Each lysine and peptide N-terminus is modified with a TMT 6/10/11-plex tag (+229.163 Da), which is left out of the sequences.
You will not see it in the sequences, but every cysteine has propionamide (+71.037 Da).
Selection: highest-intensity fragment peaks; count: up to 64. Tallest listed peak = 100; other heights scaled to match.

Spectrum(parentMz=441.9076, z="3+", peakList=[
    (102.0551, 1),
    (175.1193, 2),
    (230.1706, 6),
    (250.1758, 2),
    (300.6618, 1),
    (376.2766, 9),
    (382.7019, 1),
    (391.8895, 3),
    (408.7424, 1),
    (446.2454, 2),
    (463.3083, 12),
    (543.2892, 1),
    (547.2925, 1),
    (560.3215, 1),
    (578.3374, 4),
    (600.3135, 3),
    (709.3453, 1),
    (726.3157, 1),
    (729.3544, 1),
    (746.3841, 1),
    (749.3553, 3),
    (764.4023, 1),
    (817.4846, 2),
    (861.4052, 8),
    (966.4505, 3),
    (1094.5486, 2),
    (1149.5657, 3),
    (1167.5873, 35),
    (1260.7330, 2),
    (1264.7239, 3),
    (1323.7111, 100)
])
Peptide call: CRGEDSK
P(correct): 0.98
Modified residues: only the fixed ones
Chemical formula: C48[13C]8H96N14[15N]2O18S
Calculated monoisotopic mass: 1322.7018 Da
Precursor mass error: -0.6 ppm
Bond coverage: 4 of 6
Taxon: Mus musculus
Residues whose order the peaks leave open: C1-R2, G3-E4
Peak annotations: 102.0551: immonium E | 230.1706: intact tag | 300.6618: b3-NH3++ | 376.2766: y1 | 382.7019: y5++ | 463.3083: y2 | 543.2892: b2-NH3 | 560.3215: b2 | 578.3374: y3 | 600.3135: b3-NH3 | 729.3544: b4-NH3 | 746.3841: b4 | 764.4023: y5 | 861.4052: b5 | 1323.7111: precursor

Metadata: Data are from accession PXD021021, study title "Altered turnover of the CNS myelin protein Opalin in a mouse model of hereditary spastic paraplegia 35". Origin (species): Mus musculus. Recorded for this sample: material: brain myelin; mixed conditions: wild type and FA2H knockout at 6, 13 and 17 months. The proteins were cleaved with trypsin. The mass spectrometer was LTQ Orbitrap Velos. Peaks come from MaxQuant's processed lists, in which most multiply charged fragments are given as 1+.